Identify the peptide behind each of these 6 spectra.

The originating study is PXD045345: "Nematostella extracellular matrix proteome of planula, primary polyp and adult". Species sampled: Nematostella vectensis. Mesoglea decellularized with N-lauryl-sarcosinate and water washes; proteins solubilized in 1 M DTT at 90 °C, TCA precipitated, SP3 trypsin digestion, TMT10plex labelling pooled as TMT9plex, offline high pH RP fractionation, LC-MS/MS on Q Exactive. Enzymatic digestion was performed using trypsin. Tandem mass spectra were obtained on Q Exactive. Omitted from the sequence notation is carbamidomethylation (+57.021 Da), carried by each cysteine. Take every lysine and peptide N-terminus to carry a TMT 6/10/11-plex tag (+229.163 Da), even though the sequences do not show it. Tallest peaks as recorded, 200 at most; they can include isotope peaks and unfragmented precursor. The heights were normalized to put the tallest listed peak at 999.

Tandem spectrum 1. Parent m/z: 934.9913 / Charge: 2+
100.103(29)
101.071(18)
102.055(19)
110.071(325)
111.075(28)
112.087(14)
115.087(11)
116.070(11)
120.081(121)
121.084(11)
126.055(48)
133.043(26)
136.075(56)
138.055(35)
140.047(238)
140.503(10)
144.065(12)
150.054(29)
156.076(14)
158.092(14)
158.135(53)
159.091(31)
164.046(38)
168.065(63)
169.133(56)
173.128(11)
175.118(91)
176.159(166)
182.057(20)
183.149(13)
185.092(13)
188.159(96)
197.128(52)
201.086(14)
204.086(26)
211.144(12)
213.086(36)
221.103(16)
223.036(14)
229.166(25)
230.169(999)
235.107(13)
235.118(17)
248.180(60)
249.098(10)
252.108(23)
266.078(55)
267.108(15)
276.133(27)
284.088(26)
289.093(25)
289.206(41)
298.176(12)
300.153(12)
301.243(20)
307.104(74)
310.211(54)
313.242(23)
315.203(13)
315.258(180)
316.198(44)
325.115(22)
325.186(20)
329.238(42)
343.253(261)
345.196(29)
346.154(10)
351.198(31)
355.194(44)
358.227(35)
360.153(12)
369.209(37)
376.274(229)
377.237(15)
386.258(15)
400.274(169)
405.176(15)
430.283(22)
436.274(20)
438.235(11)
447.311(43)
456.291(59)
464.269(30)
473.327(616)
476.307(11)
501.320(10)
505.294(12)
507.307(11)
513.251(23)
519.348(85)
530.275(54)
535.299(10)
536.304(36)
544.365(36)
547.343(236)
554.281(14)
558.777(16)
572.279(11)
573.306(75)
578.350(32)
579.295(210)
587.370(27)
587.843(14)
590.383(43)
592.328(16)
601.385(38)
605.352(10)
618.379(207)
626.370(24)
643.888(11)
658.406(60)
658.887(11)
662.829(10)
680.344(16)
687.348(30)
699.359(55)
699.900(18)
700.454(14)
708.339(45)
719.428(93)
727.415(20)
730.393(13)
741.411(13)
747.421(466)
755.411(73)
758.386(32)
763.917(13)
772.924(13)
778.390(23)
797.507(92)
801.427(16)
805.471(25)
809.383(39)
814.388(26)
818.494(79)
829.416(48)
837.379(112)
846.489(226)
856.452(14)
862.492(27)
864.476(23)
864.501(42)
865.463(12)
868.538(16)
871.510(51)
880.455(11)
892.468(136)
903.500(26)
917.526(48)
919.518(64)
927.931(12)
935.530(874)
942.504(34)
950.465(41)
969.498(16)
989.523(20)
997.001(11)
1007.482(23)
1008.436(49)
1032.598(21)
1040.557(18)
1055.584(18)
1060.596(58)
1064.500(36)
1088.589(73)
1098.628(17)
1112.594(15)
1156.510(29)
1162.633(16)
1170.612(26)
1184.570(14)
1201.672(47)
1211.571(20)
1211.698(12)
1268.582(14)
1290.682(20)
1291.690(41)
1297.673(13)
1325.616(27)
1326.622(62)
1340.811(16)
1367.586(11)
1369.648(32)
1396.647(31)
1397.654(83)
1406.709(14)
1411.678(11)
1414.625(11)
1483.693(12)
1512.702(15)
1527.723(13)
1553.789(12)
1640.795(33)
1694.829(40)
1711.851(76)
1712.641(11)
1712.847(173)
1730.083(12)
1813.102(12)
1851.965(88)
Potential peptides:
* SFDEELGGFGGAPK (99%)
Modifications: only the fixed ones; Elemental formula: C79[13C]8H131N17[15N]2O26; Theoretical neutral mass: 1867.9722 Da; Measured neutral mass: 1867.968 Da
Identified fragments: 102.055: E immonium, 120.081: F immonium, 121.084: F immonium isotope, 230.169: tag ion, 289.206: a1, 300.153: internal ELG, 376.274: y1, 436.274: a2, 464.269: b2, 473.327: y2, 544.365: y3, 579.295: b3, 601.385: y4, 658.406: y5, 680.344: a4, 708.339: b4, 805.471: y6, 809.383: a5, 837.379: b5, 862.492: y7, 919.518: y8, 950.465: b6, 1007.482: b7, 1032.598: y9, 1064.500: b8, 1211.571: b9, 1290.682: y11, 1325.616: b11, 1396.647: b12

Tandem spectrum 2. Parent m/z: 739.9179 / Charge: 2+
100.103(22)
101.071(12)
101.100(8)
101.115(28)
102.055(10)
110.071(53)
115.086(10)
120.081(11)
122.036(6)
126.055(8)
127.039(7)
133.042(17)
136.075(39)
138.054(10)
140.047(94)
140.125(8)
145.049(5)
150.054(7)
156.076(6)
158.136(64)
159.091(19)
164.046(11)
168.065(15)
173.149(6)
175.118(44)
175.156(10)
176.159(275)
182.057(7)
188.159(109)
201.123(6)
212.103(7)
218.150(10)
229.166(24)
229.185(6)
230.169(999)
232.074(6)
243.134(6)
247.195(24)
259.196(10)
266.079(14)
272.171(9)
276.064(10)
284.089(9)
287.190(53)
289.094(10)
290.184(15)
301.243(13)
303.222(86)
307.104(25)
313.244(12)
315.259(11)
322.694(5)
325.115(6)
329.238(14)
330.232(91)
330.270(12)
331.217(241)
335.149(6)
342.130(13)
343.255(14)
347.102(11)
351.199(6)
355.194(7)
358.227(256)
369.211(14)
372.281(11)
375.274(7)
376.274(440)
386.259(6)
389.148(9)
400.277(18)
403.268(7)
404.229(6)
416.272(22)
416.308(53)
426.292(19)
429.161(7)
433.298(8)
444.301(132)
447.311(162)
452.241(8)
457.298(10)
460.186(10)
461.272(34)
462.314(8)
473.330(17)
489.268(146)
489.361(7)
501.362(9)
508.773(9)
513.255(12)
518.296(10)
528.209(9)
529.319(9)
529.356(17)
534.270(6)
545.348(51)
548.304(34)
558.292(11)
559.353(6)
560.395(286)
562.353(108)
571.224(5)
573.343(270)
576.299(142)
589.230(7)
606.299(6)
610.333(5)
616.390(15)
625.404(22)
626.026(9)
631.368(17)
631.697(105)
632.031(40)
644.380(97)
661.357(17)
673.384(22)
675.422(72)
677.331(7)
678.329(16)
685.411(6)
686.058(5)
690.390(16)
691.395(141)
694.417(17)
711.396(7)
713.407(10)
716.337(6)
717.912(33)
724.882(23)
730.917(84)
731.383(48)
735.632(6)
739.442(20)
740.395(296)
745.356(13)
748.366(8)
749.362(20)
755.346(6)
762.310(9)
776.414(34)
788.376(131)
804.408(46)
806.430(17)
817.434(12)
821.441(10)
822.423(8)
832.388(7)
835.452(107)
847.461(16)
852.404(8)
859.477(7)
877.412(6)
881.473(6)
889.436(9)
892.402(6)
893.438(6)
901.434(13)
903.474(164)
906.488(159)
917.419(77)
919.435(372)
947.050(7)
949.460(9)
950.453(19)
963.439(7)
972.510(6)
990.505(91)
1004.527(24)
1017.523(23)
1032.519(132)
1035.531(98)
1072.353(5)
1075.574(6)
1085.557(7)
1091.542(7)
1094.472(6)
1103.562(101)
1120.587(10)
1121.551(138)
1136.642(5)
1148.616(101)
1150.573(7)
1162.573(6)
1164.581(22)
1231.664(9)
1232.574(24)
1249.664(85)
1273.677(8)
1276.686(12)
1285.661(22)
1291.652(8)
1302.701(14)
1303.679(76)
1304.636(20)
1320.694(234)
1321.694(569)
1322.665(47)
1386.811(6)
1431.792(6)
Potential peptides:
* TLEACDLAK (99%)
Modifications: only the fixed ones; Elemental formula: C58[13C]8H113N13[15N]2O20S; Theoretical neutral mass: 1477.8216 Da; Measured neutral mass: 1477.821 Da
Identified fragments: 102.055: E immonium, 133.042: C(cam) immonium, 230.169: tag ion, 303.222: a1, 331.217: b1, 347.102: internal ACD, 376.274: y1, 389.148: internal CDL, 416.308: a2, 426.292: b2-H2O, 444.301: b2, 447.311: y2, 460.186: internal ACDL, 545.348: a3, 560.395: y3, 573.343: b3, 644.380: b4, 675.422: y4, 730.917: parent-H2O^2, 776.414: a5, 804.408: b5, 817.434: y5-H2O, 835.452: y5, 901.434: b6-H2O, 906.488: y6, 919.435: b6, 1004.527: a7, 1017.523: y7-H2O, 1032.519: b7, 1035.531: y7, 1103.562: b8, 1148.616: y8

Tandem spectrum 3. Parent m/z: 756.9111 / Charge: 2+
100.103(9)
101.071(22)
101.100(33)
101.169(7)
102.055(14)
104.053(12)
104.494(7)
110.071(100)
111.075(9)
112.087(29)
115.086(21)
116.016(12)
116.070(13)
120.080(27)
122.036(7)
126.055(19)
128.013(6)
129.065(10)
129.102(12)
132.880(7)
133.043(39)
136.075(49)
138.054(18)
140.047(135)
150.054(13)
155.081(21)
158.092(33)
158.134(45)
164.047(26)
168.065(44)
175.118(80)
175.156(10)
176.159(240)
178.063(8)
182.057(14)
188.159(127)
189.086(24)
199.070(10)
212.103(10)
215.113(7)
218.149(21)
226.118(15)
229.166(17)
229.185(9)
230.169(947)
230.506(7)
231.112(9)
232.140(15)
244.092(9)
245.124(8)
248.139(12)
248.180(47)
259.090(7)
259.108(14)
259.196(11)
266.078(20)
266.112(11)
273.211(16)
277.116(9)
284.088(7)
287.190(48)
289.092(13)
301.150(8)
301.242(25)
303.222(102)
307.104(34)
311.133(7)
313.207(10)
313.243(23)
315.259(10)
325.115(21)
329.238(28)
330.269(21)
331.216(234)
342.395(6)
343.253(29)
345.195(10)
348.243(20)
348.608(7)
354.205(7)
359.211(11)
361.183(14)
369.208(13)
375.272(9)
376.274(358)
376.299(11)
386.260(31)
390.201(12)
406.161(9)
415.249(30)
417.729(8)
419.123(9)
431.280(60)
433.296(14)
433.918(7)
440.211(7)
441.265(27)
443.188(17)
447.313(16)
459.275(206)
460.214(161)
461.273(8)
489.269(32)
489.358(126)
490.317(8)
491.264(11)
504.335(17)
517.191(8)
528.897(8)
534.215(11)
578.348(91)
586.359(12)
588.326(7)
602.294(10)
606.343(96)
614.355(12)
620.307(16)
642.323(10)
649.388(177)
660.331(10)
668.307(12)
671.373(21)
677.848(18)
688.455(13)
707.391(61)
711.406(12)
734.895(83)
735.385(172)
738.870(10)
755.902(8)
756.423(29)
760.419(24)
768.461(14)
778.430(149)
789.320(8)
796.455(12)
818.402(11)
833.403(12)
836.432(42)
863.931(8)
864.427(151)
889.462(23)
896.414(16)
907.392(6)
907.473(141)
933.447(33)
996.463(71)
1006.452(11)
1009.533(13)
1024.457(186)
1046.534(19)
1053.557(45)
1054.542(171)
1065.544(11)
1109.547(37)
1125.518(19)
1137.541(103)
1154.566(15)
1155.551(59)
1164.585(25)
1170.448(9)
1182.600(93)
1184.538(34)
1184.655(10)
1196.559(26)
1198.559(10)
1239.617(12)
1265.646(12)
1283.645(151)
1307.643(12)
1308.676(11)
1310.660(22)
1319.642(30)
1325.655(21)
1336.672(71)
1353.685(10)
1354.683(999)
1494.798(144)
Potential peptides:
* TQFEECLK (99%)
Modifications: only the fixed ones; Elemental formula: C61[13C]8H111N13[15N]2O20S; Theoretical neutral mass: 1511.8060 Da; Measured neutral mass: 1511.808 Da
Identified fragments: 101.071: Q immonium, 102.055: E immonium, 120.080: F immonium, 133.043: C(cam) immonium, 230.169: tag ion, 303.222: a1, 331.216: b1, 376.274: y1, 406.161: internal FEE, 419.123: internal EEC, 431.280: a2, 441.265: b2-H2O, 459.275: b2, 489.358: y2, 534.215: internal QFEE, 578.348: a3, 606.343: b3, 649.388: y3, 707.391: a4, 735.385: b4, 760.419: y4-H2O, 778.430: y4, 836.432: a5, 864.427: b5, 889.462: y5-H2O, 907.473: y5, 996.463: a6, 1006.452: b6-H2O, 1024.457: b6, 1054.542: y6, 1109.547: a7, 1137.541: b7, 1164.585: y7-H2O, 1182.600: y7

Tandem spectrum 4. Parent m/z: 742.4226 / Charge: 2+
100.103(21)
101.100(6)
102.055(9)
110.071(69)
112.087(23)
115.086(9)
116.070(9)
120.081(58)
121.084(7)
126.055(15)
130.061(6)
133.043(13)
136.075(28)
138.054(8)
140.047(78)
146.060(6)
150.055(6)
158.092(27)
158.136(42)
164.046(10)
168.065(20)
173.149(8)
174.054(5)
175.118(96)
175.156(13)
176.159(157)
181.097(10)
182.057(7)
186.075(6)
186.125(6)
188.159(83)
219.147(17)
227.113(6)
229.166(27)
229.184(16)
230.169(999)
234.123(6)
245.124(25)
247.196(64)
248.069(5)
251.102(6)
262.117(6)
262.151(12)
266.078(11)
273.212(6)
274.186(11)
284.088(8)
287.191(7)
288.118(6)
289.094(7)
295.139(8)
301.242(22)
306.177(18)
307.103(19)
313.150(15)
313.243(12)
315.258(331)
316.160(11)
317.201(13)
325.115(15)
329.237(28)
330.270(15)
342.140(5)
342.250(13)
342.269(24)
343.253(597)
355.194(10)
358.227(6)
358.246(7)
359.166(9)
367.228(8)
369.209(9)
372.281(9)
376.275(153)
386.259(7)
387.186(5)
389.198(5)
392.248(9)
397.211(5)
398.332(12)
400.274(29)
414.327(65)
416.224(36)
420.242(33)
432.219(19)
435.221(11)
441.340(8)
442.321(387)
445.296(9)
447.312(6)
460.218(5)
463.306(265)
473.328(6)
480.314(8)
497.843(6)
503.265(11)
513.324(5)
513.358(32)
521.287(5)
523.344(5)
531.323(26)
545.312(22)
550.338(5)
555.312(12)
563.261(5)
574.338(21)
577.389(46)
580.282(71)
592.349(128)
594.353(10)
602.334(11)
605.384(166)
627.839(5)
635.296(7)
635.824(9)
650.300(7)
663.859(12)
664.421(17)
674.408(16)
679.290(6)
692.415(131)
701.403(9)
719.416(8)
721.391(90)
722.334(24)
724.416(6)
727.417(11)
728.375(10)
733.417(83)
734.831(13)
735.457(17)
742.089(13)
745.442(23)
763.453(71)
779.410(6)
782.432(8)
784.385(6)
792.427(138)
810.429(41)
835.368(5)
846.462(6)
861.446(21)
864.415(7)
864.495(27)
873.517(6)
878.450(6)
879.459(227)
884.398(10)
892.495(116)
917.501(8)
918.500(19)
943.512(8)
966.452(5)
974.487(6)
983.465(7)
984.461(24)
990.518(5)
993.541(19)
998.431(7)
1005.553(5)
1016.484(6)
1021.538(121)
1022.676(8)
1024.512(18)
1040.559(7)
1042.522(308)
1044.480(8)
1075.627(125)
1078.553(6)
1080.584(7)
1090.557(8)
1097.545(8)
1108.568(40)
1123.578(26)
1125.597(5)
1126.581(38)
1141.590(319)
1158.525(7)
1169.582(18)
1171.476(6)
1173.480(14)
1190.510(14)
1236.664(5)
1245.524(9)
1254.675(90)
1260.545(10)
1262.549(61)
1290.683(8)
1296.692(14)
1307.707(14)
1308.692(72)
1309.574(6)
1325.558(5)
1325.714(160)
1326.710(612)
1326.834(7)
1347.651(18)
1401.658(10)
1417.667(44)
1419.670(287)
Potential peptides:
* IVYSAEESK (99%)
Modifications: only the fixed ones; Elemental formula: C61[13C]8H112N12[15N]2O21; Theoretical neutral mass: 1482.8336 Da; Measured neutral mass: 1482.831 Da
Identified fragments: 102.055: E immonium, 136.075: Y immonium, 230.169: tag ion, 251.102: internal YS, 288.118: internal SAE, 315.258: a1, 343.253: b1, 376.275: y1, 414.327: a2, 442.321: b2, 445.296: y2-H2O, 463.306: y2, 574.338: y3-H2O, 577.389: a3, 592.349: y3, 605.384: b3, 664.421: a4, 674.408: b4-H2O, 692.415: b4, 721.391: y4, 733.417: parent-H2O^2, 735.457: a5, 745.442: b5-H2O, 763.453: b5, 792.427: y5, 861.446: y6-H2O, 864.495: a6, 879.459: y6, 892.495: b6, 993.541: a7, 1021.538: b7, 1024.512: y7-H2O, 1042.522: y7, 1090.557: b8-H2O, 1108.568: b8, 1123.578: y8-H2O, 1141.590: y8

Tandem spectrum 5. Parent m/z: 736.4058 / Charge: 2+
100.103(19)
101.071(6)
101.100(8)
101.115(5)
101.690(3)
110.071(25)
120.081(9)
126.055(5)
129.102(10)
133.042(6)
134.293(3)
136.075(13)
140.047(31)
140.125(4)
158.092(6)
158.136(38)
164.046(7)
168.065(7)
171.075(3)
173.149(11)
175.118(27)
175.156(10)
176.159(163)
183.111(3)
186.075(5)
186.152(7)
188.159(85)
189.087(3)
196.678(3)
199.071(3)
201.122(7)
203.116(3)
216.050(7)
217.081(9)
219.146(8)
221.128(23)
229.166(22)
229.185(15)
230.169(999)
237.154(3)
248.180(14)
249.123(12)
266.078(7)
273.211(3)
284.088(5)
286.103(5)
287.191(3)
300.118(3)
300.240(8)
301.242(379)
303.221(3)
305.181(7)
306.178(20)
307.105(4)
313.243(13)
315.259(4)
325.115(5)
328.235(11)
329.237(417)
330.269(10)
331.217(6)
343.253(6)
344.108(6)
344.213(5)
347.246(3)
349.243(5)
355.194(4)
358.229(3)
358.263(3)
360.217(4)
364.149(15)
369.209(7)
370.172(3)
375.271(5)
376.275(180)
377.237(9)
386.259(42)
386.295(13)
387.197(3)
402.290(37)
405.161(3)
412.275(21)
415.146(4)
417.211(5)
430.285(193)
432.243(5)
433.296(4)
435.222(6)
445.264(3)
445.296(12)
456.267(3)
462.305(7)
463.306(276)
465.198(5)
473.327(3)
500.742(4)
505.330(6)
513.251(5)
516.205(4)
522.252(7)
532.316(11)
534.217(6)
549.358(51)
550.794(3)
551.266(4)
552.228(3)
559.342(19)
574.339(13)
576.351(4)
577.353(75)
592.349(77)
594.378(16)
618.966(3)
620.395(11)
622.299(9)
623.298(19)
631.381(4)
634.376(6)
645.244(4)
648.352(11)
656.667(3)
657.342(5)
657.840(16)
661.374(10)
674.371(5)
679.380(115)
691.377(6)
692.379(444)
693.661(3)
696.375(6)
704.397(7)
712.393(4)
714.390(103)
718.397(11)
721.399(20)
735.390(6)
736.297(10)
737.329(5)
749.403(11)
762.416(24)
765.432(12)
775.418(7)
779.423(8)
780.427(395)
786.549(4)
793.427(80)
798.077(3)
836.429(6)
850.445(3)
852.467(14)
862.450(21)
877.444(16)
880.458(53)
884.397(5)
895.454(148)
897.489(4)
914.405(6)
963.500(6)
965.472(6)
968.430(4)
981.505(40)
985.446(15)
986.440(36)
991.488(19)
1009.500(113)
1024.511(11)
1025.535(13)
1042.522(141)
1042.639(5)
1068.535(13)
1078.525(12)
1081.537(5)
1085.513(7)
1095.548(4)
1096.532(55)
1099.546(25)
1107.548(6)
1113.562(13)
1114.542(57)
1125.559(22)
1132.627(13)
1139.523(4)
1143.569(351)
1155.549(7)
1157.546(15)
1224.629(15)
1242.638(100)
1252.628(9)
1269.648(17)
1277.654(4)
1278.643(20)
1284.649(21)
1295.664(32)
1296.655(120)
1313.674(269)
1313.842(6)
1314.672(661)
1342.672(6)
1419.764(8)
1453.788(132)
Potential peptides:
* VTFDTSESK (99%)
Modifications: only the fixed ones; Elemental formula: C59[13C]8H108N12[15N]2O22; Theoretical neutral mass: 1470.7972 Da; Measured neutral mass: 1470.797 Da
Identified fragments: 120.081: F immonium, 171.075: internal TS-H2O, 189.087: internal TS, 199.071: internal DT-H2O, 217.081: internal DT, 221.128: internal TF-CO, 230.169: tag ion, 249.123: internal TF, 301.242: a1, 329.237: b1, 358.263: y1-H2O, 364.149: internal TFD, 376.275: y1, 402.290: a2, 405.161: internal TSES, 412.275: b2-H2O, 430.285: b2, 445.296: y2-H2O, 463.306: y2, 465.198: internal TFDT, 513.251: y7-NH3^2, 549.358: a3, 559.342: b3-H2O, 574.339: y3-H2O, 577.353: b3, 592.349: y3, 661.374: y4-H2O, 674.371: b4-H2O, 679.380: y4, 692.379: b4, 762.416: y5-H2O, 765.432: a5, 775.418: b5-H2O, 780.427: y5, 793.427: b5, 852.467: a6, 862.450: b6-H2O, 877.444: y6-H2O, 880.458: b6, 895.454: y6, 981.505: a7, 991.488: b7-H2O, 1009.500: b7, 1024.511: y7-H2O, 1042.522: y7, 1068.535: a8, 1078.525: b8-H2O, 1096.532: b8, 1125.559: y8-H2O, 1143.569: y8

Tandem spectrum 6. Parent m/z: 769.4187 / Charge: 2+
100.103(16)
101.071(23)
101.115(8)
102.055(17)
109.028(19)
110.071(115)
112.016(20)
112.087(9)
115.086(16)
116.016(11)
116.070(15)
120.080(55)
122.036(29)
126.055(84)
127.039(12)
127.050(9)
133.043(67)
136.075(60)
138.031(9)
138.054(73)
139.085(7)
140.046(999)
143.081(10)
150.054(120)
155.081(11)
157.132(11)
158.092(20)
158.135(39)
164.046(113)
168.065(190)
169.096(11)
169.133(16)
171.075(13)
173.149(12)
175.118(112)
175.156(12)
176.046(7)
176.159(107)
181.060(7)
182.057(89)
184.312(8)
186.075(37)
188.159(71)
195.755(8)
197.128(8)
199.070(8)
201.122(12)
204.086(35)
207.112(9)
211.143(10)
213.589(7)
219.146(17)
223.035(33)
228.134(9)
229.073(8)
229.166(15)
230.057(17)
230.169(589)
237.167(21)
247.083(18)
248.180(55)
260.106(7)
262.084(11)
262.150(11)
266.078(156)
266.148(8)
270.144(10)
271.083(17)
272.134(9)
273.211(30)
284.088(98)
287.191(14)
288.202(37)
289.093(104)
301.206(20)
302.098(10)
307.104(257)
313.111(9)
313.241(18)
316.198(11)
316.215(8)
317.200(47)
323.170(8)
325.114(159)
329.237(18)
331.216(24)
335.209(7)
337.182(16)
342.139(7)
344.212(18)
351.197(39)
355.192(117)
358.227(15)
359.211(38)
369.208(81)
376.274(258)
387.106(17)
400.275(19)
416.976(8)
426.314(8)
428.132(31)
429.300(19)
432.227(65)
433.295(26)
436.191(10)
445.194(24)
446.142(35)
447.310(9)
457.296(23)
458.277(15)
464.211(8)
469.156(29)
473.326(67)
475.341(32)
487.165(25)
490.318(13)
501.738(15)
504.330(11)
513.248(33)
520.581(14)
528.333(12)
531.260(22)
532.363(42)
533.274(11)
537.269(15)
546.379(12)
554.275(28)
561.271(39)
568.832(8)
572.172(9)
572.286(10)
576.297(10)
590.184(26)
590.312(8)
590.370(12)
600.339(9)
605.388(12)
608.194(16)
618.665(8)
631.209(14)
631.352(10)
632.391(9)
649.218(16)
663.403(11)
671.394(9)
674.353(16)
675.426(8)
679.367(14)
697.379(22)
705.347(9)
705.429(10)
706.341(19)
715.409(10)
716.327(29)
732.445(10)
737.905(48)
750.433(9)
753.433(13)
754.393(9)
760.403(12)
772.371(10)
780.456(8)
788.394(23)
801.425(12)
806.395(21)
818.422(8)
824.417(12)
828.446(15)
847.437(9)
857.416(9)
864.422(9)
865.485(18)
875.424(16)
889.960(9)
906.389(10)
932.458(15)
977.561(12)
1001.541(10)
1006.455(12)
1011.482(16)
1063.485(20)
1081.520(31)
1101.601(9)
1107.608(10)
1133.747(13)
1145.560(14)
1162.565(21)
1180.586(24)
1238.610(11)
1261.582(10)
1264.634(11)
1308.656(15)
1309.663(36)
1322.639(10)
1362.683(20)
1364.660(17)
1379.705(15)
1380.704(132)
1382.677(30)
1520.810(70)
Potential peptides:
* SDELNSMGVK (90%)
Modifications: only the fixed ones; Elemental formula: C59[13C]8H114N14[15N]2O22S; Theoretical neutral mass: 1536.8223 Da; Measured neutral mass: 1536.823 Da
Identified fragments: 102.055: E immonium, 230.169: tag ion, 317.200: b1, 376.274: y1, 432.227: b2, 475.341: y2, 532.363: y3, 533.274: a3, 561.271: b3, 663.403: y4, 674.353: b4, 750.433: y5, 760.403: parent-H2O^2, 788.394: b5, 847.437: a6, 857.416: b6-H2O, 875.424: b6, 977.561: y7, 1063.485: b8, 1162.565: b9